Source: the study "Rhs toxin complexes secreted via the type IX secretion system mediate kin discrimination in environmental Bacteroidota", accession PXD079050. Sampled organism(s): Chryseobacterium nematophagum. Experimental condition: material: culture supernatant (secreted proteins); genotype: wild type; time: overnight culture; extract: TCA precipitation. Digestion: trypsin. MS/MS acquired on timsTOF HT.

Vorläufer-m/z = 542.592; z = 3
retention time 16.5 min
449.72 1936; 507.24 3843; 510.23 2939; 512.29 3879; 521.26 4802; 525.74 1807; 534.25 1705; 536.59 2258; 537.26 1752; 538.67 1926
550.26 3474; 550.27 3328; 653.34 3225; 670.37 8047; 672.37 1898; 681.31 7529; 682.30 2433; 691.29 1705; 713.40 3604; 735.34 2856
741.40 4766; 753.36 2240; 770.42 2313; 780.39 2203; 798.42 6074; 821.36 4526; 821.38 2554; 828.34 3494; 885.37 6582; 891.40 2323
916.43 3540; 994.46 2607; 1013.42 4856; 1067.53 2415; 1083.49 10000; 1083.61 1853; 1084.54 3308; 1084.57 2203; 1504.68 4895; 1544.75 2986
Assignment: LRNQTGAGM[+15.9949]MDC[+57.0215]KK 0.85; alternatively LRNQTGAGMM[+15.9949]DC[+57.0215]KK 0.15
PTMs: oxidation on M9 and carbamidomethylation on C12
Calculated monoisotopic mass: 1624.7484 Da
Cleavages seen: 7 of 13
Protein: Elongation factor Ts (tsf, A0A3M7L7Q4)
Taxon: Chryseobacterium nematophagum
Annotation for the first candidate: 512.29: b4; 521.26: prec-64^3+; 536.59: prec-18^3+; 550.27: y4; 653.34: b6-17; 670.37: b6; 681.31: y5; 713.40: a7; 741.40: b7; 770.42: a8; 798.42: b8; 828.34: y6; 885.37: y7; 1013.42: y9